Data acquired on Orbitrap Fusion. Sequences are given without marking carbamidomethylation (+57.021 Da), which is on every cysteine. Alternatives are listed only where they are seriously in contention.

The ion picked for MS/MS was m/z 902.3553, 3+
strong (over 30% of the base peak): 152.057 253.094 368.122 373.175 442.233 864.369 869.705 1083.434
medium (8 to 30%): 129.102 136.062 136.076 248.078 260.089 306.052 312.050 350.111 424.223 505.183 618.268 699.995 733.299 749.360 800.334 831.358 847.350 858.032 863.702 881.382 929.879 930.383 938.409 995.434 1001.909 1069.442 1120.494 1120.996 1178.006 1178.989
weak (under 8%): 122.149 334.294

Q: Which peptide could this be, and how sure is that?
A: DHDHLDNHRESENSGDSGYPS[Phospho]EK
Match confidence: confident
Other possibilities: none found

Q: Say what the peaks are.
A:
253.094 → b2 +DH
368.122 → b3 +D
505.183 → b4 +H
618.268 → b5 +L
733.299 → b6 +D
847.350 → b7 +N
800.334 → b13++
929.879 → b16++ +SGD
1001.909 → b18++ +SG
1083.434 → b19++ +Y
129.102 → y1-H2O
442.233 → y4-H3PO4
749.360 → y7-H3PO4
864.369 → y8-H3PO4
995.434 → y18-H3PO4++
1120.494 → y20-H3PO4++
1178.006 → y21-H3PO4++
350.111 → b3-H2O
869.705 → parent-H3PO4+++
260.089 → internal SGD
136.076 → immonium Y
930.383 → b16++ M+1
1120.996 → y20-H3PO4++ M+1

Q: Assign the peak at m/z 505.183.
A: Ion b4 is the peak at m/z 505.183: the first 4 residues (DHDH), charge 1+.

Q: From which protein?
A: Eukaryotic elongation factor 2 kinase (EEF2K, O00418), residues 425 to 447.

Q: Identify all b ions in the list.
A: b2, b3, b4, b5, b6, b7, b13, b16, b18 and b19.

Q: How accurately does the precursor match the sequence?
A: Error +0.7 ppm vs. calculated m/z 902.3547.